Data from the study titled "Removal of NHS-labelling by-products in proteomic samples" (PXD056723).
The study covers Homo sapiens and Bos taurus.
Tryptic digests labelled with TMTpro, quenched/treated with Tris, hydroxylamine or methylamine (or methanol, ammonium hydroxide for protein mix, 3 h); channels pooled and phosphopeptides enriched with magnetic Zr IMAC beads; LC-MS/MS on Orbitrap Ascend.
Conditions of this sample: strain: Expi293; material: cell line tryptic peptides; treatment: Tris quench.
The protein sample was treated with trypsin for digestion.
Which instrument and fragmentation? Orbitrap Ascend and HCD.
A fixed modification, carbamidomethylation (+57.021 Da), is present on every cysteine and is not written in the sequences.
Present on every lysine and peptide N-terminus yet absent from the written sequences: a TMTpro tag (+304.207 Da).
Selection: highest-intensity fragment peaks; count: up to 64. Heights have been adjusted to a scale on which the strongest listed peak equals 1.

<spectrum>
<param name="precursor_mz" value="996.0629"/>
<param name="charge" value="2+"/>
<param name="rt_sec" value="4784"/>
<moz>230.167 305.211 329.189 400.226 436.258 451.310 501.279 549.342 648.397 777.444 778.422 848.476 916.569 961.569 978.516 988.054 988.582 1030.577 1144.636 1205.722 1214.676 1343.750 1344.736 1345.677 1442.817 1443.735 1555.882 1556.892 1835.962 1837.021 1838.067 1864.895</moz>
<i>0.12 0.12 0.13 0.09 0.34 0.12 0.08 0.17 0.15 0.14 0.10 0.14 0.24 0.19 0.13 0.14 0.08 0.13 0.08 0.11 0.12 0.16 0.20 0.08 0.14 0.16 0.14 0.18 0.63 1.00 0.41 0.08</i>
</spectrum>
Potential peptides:
#1 MLVEAIMLLTATAPGR, 99%
Bonds covered: 9 of 15
Source protein: Protein HGH1 homolog (HGH1, Q9BTY7)
Residues: 288-303
Protein's organism: Homo sapiens
Order taken from the database: M7-A11, P14-R16
Fragment annotation:
436.258	b(1)
961.569	b(6)
1556.892	y(15) 13C
549.342	b(2)
1343.750	y(13)
648.397	b(3)
777.444	b(4)
1555.882	y(15)
848.476	b(5)
1442.817	y(14)
1030.577	y(10)
329.189	y(3)
1214.676	y(12)
305.211	tag ion
400.226	y(4)
501.279	y(5)